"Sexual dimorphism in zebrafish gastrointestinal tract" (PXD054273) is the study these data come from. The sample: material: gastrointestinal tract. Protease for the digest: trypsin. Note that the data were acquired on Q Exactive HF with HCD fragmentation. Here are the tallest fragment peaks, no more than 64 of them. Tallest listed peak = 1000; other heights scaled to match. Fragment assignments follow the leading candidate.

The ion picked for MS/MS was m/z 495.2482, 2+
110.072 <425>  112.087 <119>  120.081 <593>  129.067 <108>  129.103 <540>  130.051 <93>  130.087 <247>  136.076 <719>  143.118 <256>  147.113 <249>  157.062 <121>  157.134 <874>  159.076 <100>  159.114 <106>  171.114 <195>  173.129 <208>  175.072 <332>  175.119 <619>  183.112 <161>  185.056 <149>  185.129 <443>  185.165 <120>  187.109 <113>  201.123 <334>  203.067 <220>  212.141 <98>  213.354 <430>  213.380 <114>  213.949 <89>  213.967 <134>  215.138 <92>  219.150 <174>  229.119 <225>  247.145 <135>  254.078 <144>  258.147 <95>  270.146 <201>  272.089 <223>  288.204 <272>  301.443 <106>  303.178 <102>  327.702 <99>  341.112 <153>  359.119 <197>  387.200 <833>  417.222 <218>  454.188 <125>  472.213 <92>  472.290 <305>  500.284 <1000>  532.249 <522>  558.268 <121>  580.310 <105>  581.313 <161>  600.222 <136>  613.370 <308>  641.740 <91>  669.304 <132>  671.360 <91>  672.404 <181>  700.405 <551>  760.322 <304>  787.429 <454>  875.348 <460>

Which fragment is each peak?
| m/z | ion |
|---|---|
| 500.28 | y4 |
| 387.20 | y3 |
| 175.12 | y1 |
| 700.41 | y6 |
| 787.43 | y7 |
| 175.07 | a2 |
| 613.37 | y5 |
| 272.09 | b3-H2O |
| 203.07 | b2 |
| 359.12 | b4-H2O |
| 185.06 | b2-H2O |
| 112.09 | immonium R-NH3 |

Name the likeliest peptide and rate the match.
DSSSILPDR [99%]

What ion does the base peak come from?
Peak m/z 500.284 -> y4: the last 4 residues (LPDR), charge 1+.

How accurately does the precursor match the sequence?
-0.7 ppm, based on a calculated m/z of 495.2485.